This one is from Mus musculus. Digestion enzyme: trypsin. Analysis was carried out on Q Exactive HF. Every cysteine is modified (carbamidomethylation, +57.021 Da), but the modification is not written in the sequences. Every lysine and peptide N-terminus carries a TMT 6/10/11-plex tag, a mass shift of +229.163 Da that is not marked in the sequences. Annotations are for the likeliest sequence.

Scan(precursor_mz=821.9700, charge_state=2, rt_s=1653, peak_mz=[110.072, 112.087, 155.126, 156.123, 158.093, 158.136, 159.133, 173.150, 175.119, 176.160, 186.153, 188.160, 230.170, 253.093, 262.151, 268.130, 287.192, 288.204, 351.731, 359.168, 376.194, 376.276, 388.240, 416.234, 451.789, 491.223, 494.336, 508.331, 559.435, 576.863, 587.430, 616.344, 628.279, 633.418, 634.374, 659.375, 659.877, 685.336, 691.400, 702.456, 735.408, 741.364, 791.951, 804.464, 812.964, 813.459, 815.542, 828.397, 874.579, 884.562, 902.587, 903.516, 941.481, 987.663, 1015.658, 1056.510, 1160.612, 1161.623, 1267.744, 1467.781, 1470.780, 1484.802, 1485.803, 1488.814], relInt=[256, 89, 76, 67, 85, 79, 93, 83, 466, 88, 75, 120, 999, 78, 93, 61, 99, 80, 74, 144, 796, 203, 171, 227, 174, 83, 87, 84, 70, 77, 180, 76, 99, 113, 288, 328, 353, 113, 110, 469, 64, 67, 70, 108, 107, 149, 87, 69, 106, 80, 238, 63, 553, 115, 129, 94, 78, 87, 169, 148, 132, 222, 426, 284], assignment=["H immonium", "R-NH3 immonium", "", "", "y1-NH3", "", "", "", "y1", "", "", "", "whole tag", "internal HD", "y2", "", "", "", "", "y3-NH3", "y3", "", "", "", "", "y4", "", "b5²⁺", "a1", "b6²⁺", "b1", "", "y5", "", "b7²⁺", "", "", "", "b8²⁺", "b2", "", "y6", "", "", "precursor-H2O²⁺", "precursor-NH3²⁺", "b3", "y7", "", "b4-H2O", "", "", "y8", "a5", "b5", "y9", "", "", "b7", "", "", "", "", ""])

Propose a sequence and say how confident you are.
  KDLSIHDNSR, very high

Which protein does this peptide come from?
Protein unc-45 homolog B (Unc45b, Q8CGY6), residues 310 to 319.

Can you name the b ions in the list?
b1, b2, b3, b5, b6, b7 and b8.